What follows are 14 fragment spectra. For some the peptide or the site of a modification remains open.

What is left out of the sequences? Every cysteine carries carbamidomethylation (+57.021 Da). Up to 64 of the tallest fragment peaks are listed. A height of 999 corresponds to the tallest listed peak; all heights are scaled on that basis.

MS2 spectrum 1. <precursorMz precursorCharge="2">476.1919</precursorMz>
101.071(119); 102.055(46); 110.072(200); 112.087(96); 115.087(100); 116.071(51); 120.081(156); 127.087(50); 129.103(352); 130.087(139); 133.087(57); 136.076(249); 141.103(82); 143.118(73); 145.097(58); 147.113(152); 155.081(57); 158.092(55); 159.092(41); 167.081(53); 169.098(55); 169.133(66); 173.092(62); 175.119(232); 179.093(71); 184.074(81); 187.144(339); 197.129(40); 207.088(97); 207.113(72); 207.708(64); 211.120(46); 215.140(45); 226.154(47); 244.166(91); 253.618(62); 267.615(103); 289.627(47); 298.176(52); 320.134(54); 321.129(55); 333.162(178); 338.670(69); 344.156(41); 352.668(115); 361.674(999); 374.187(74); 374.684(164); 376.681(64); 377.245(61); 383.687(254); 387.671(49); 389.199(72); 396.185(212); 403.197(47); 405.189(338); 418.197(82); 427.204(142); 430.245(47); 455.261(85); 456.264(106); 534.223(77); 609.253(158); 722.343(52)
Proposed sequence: none found
Measured neutral mass: 950.369 Da

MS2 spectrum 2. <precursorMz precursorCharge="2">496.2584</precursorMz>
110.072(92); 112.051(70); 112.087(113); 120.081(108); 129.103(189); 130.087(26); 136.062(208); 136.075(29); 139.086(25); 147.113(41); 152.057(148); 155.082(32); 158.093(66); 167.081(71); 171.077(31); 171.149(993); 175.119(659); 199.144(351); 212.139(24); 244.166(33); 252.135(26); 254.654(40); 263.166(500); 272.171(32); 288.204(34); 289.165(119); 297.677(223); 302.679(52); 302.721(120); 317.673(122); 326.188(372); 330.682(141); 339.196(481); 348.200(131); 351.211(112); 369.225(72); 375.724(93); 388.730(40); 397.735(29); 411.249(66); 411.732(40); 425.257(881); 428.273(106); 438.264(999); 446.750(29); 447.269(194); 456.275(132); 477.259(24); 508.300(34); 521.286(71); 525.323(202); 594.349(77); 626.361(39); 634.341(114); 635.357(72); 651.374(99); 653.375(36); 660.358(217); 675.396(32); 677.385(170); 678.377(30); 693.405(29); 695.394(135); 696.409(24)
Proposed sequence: VVTS(+79.97)PPRR
Est. probability: 0.85
PTMs: phosphorylation on S4 | Mass error: +1.1 ppm | Intensity explained: 41% | Measured neutral mass: 990.502 Da
Assignments: 112.087 R-17 immonium | 158.093 y1-17 | 171.149 a2 | 175.119 y1 | 199.144 b2 | 254.654 y4-17^2 | 263.166 y4^2 | 297.677 y5-98^2 | 348.200 y6-98^2 | 351.211 internal PPR | 397.735 y7-98^2 | 411.249 y3-17 | 428.273 y3 | 447.269 parent-98^2 | 508.300 y4-17 | 525.323 y4 | 594.349 y5-98 | 695.394 y6-98

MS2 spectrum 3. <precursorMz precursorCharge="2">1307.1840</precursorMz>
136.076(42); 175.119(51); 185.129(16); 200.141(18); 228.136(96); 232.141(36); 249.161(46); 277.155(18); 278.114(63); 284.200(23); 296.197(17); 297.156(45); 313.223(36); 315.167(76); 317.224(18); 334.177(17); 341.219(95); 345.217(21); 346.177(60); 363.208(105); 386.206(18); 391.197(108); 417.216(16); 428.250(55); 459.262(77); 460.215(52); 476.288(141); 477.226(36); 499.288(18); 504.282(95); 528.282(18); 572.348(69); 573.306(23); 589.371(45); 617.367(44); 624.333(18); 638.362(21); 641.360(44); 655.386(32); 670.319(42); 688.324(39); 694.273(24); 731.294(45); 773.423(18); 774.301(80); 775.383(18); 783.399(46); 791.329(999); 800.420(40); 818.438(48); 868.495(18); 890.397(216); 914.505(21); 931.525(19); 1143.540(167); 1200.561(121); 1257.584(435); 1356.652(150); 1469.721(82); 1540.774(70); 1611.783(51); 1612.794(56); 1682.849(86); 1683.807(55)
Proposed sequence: unknown
Measured neutral mass: 2612.353 Da

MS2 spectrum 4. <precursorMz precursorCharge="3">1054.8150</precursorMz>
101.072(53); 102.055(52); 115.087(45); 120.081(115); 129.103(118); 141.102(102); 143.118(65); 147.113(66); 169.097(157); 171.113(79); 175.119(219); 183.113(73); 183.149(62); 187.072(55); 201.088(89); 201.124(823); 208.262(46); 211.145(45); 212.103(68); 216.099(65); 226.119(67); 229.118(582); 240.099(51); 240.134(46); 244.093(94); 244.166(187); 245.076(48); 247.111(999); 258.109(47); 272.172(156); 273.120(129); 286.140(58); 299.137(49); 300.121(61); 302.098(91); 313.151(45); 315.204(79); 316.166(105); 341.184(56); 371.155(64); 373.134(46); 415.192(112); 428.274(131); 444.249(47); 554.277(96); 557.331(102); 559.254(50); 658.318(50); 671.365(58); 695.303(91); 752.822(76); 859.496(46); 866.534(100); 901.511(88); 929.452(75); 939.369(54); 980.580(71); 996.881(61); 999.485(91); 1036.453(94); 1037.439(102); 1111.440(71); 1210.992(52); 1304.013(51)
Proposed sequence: TNGLEDPCT(+79.97)ENGTAATPSDAVNPLVLEAPK selected as M+1
Est. probability: 0.90
PTMs: phosphorylation on T9 | Intensity explained: 14% | Measured neutral mass: 3161.423 Da (M+1 peak)
Assignments: 102.055 E immonium | 129.103 y1-18 | 147.113 y1 | 216.099 b2 | 244.166 y2 | 273.120 b3 | 315.204 y3 | 444.249 y4 | 557.331 y5 | 866.534 y8 | 980.580 y9

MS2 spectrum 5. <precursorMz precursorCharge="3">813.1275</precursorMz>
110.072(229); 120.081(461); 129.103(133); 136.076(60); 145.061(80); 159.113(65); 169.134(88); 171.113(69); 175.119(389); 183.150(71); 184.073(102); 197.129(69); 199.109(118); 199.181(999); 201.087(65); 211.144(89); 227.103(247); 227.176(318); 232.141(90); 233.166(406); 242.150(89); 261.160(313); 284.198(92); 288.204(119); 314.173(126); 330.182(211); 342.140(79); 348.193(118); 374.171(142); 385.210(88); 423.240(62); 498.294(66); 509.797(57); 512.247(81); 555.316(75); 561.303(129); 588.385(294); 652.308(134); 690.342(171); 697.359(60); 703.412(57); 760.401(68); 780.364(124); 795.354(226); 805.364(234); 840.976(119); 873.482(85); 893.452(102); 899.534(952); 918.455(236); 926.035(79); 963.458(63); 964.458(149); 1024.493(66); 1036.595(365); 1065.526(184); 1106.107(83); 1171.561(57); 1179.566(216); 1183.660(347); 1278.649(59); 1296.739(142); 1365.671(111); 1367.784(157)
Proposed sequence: no reliable match
Measured neutral mass: 2436.361 Da

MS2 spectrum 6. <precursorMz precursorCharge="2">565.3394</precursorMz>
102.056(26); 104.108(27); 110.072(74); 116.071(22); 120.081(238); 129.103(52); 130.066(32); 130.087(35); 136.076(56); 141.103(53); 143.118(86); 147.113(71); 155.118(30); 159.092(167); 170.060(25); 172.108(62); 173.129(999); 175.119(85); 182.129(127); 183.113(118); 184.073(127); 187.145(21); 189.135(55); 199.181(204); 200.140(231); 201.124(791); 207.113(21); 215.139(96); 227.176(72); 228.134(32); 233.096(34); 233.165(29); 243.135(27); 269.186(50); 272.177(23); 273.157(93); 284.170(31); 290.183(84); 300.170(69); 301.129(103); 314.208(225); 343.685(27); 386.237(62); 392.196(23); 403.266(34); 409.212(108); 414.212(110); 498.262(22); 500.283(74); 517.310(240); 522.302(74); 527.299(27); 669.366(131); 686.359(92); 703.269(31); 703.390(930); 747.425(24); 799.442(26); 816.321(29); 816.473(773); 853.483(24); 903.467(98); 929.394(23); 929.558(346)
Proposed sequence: unidentified
Measured neutral mass: 1128.664 Da

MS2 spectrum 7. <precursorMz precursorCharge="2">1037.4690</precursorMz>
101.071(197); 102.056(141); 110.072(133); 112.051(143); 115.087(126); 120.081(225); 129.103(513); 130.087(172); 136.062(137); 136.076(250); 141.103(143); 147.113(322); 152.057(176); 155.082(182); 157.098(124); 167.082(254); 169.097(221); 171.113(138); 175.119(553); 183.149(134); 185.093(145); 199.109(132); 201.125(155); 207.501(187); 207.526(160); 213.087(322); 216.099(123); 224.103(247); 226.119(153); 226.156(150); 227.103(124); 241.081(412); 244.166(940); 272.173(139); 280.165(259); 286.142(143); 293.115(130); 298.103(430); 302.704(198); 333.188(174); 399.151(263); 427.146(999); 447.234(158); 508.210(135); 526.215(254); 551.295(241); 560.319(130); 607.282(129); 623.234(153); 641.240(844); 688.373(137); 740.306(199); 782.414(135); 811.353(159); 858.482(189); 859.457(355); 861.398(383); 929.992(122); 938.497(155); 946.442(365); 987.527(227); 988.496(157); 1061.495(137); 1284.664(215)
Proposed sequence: not identified
Measured neutral mass: 2072.923 Da

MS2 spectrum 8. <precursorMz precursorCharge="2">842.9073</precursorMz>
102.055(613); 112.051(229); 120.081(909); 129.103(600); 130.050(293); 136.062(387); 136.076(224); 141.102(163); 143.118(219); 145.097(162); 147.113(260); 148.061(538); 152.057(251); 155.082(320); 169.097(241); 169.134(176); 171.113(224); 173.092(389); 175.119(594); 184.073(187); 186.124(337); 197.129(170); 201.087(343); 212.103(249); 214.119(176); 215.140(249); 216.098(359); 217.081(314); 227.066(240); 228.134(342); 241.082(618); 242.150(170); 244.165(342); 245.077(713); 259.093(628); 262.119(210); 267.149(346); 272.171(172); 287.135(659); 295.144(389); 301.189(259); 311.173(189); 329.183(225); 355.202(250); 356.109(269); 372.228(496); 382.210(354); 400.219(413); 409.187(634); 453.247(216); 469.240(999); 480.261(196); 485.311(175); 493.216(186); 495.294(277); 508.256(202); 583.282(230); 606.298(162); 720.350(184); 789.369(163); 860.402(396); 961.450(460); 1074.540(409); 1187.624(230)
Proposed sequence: unknown
Measured neutral mass: 1683.800 Da

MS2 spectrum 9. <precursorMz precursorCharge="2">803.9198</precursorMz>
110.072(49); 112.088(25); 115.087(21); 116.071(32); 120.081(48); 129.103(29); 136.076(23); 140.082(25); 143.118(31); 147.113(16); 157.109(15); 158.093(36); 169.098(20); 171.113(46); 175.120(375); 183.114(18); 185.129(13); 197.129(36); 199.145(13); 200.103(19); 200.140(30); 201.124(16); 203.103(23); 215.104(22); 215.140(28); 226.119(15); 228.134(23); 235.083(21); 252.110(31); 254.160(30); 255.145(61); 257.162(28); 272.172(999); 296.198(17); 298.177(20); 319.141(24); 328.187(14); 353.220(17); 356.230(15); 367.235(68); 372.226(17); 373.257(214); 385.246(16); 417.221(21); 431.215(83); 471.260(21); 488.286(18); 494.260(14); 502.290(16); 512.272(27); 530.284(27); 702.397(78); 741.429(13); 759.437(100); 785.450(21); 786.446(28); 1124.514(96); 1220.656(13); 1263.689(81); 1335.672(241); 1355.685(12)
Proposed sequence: FGNVTDVFLARDPR
Est. probability: 0.45
Measured neutral mass: 1605.825 Da
Assignments: 112.088 R-17 immonium | 120.081 F immonium | 157.109 y1-18 | 158.093 y1-17 | 175.120 y1 | 183.114 internal VT-18 | 185.129 internal LA | 201.124 internal VT | 215.104 internal DV | 254.160 y2-18 | 255.145 y2-17 | 272.172 y2 | 319.141 b3 | 1220.656 b11 | 1335.672 b12

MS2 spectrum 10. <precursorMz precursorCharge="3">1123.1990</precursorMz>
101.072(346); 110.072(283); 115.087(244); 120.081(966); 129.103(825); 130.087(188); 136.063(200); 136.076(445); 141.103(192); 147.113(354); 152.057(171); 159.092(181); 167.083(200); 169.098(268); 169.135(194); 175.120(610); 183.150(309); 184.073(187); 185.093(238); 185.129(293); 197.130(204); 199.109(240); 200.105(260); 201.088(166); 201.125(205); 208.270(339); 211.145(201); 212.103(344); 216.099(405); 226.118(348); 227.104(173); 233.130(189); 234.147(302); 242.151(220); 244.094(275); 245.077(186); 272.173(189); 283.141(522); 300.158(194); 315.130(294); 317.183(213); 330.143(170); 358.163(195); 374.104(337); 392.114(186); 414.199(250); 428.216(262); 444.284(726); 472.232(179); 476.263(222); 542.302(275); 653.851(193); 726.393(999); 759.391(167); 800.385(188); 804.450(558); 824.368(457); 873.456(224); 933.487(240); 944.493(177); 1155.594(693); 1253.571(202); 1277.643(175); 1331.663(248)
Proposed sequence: none found
Measured neutral mass: 3366.575 Da

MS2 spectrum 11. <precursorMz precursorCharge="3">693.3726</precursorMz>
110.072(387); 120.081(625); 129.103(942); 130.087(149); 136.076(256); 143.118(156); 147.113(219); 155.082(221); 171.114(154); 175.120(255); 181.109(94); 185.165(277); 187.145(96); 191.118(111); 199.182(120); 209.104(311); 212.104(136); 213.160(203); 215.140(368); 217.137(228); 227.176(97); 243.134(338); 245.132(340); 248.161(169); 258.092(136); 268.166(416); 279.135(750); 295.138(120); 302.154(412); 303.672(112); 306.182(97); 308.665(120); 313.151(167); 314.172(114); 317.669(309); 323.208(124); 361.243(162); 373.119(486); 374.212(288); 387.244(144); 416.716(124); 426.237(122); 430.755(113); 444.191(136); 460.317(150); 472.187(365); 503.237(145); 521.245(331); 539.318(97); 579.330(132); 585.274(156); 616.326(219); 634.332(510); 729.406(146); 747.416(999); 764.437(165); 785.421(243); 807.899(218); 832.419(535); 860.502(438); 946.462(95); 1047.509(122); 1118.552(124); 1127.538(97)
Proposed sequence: HAPNTILIVATNPCDVLTK selected as M+1
Est. probability: 0.90
PTMs: only the fixed ones | Intensity explained: 54% | Measured neutral mass: 2077.096 Da (M+1 peak)
Assignments: 110.072 H immonium | 129.103 y1-18 | 130.087 y1-17 | 147.113 y1 | 181.109 a2 | 209.104 b2 | 248.161 y2 | 295.138 internal PNT-18 | 308.665 b6-18^2 | 313.151 internal PNT | 317.669 b6^2 | 361.243 y3 | 373.119 internal PCD | 374.212 b7^2 | 416.716 y7^2 | 426.237 internal PNTI | 430.755 b8^2 | 460.317 y4 | 472.187 internal PCDV | 503.237 b5-18 | 521.245 b5 | 539.318 internal PNTIL | 585.274 internal PCDVL | 616.326 b6-18 | 634.332 b6 | 729.406 b7-18 | 747.416 b7 | 832.419 y7 | 860.502 b8 | 946.462 y8 | 1047.509 y9 | 1118.552 y10

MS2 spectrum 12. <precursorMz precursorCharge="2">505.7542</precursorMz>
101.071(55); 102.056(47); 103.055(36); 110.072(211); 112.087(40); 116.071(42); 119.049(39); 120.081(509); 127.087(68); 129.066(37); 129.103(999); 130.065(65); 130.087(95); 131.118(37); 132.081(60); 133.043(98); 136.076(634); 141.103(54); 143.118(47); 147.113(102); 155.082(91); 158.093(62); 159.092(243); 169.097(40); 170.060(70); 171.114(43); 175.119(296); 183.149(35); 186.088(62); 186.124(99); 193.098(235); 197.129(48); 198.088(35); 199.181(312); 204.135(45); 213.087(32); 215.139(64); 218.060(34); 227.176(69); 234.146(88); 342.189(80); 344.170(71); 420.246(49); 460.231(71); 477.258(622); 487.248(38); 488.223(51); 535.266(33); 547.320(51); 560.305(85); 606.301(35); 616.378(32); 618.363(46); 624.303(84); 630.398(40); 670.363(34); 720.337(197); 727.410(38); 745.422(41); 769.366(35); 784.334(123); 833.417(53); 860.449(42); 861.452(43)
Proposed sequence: ILCGM(+15.99)SVSK
Est. probability: 0.85
PTMs: oxidation on M5 | Mass error: +0.2 ppm | Intensity explained: 32% | Measured neutral mass: 1009.494 Da
Assignments: 129.103 y1-18 | 130.087 y1-17 | 133.043 C(cam) immonium | 147.113 y1 | 199.181 a2 | 227.176 b2 | 234.146 y2 | 420.246 y4 | 560.305 y6-64 | 624.303 y6 | 720.337 y7-64 | 784.334 y7 | 833.417 y8-64

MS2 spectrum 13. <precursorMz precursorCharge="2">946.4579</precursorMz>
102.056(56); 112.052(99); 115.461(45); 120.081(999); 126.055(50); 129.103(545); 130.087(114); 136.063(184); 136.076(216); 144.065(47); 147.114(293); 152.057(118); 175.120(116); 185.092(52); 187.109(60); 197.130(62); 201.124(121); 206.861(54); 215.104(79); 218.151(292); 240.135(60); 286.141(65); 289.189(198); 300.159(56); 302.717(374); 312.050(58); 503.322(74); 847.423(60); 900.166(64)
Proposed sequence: unidentified
Measured neutral mass: 1890.901 Da

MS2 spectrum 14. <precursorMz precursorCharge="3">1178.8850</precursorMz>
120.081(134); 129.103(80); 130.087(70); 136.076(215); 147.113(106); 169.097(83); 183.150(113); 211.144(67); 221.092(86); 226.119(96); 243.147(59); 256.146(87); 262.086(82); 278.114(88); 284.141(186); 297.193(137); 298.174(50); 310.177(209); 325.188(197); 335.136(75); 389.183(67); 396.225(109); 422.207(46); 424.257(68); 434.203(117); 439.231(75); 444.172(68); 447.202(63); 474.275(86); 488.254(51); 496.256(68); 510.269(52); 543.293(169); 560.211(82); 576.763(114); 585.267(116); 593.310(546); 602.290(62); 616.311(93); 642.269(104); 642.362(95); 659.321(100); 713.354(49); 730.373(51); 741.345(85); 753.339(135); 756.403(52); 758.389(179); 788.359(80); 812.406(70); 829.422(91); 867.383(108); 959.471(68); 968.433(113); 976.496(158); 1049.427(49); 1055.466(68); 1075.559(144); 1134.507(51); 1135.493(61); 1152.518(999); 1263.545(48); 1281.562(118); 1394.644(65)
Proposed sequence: unknown
Measured neutral mass: 3533.633 Da

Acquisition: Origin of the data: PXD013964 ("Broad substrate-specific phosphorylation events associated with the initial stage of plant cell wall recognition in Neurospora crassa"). Origin (species): Neurospora crassa. Proteins were proteolysed with trypsin. The instrument used was Q Exactive.